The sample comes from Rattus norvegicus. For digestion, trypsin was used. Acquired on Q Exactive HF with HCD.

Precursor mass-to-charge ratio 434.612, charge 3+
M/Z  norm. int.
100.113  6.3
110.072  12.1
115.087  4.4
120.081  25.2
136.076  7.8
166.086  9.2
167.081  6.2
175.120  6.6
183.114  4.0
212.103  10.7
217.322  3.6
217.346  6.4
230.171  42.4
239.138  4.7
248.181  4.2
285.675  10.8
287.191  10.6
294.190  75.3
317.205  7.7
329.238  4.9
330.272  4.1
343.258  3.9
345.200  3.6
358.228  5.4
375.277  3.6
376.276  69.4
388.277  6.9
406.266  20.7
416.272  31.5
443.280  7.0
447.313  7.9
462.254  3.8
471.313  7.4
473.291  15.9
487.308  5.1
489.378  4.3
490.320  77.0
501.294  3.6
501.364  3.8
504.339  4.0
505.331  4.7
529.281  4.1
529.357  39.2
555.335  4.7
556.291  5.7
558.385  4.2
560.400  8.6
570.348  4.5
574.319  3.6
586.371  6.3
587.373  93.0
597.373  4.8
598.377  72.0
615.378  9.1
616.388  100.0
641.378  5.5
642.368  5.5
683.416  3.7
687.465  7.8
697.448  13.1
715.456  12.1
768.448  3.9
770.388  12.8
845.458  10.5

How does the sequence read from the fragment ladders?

The uncharged mass of the precursor at m/z 434.612 (3+) is 1300.814 Da.

y ions: C-terminus first, starting mass water plus a proton (19.018):
y1 376.276: +357.258 = K(+229.16)
y2 490.320: +114.044 = N
y3 587.373: +97.053 = P
From the end of the y ladder to the whole peptide (MH+): 714.45 = a gap, left open

b series, N-terminal residue first, counted from a proton (1.007):
b1 317.205: +316.198 = S with the terminal +229.16
b2 416.272: +99.067 = V
b3 529.357: +113.085 = L/I
b4 616.388: +87.031 = S
b5 715.456: +99.068 = V
Whole peptide (MH+, less water) minus the last b ion: 568.35 = a gap, left open

So the match is (+229.16)-SVLSVPNK(+229.16), and its mass works out to 1300.812 Da. Note that the steps do not separate L from I.

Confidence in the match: almost certain, 99%
Fragment assignments: {"y1": 376.276, "y2": 490.320, "y3": 587.373, "y3++": 294.190, "b1": 317.205, "b2": 416.272, "b3": 529.357, "b4": 616.388, "b5": 715.456, "y2-NH3": 473.291, "y3-NH3": 570.348, "y3-NH3++": 285.675, "b4-H2O": 598.377, "b5-H2O": 697.448, "a2": 388.277, "a3": 501.364, "a5": 687.465, "int. PN": 212.103, "cleaved tag": 230.171}